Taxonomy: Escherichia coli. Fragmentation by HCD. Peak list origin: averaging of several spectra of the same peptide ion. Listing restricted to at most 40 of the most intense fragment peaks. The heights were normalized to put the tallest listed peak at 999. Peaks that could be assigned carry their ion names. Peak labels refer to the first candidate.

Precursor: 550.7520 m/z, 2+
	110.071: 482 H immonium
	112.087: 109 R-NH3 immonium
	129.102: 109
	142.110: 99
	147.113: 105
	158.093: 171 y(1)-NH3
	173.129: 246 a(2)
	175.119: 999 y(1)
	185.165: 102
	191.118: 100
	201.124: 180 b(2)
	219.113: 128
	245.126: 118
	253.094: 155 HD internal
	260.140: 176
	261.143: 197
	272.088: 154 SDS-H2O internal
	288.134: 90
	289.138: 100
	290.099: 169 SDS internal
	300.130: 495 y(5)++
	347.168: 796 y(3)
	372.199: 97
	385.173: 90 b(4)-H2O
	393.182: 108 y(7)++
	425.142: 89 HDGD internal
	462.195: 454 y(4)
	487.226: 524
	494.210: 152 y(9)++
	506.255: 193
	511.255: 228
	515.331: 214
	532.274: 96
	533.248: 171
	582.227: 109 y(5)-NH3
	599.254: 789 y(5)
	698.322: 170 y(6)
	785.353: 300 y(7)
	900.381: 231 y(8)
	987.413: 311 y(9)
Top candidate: LSDSVHDGDR (confident)
PTMs: none; Monoisotopic mass: 1099.4894 Da; Backbone bonds with an ion: 8 of 9; Protein: UPF0125 protein RatB (ratB, P52119); Position in protein: 62-71